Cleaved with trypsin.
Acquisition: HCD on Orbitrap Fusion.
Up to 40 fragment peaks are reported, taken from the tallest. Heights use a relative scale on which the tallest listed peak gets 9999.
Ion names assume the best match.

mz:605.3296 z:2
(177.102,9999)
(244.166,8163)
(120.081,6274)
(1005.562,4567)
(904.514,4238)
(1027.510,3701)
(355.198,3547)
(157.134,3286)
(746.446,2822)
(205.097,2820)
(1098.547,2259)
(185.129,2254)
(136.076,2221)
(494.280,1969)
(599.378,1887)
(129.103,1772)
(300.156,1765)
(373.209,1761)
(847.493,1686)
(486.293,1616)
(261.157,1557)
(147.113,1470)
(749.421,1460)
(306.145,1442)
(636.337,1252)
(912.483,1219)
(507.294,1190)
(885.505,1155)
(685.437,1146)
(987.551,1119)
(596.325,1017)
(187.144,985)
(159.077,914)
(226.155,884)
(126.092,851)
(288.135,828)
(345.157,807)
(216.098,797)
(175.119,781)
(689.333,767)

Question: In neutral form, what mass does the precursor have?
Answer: The neutral mass is 1208.645 Da, from (m/z − 1.00728) × 2.

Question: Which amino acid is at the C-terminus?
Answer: Lysine, written K.

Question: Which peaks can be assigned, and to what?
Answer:
ion	m/z
y1 +K	147.113
y2 +P	244.166
y3 +E	373.209
y4 +I	486.293
y5 +L	599.378
y6 +F	746.446
y7 +T	847.493
y8 +G	904.514
y9 +T	1005.562
b2 +GF	205.097
b3 +T	306.145
y1-H2O	129.103
y2-H2O	226.155
y3-H2O	355.198
y9-H2O	987.551
y9-H2O^2	494.280
b3-H2O	288.135
b4-H2O	345.157
a2	177.102
precursor-H2O^2	596.325
int TG	159.077
F immonium	120.081

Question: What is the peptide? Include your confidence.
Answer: GFTGTFLIEPK
Assignment confidence: secure

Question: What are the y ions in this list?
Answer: y1, y2, y3, y4, y5, y6, y7, y8 and y9.

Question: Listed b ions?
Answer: b2 and b3.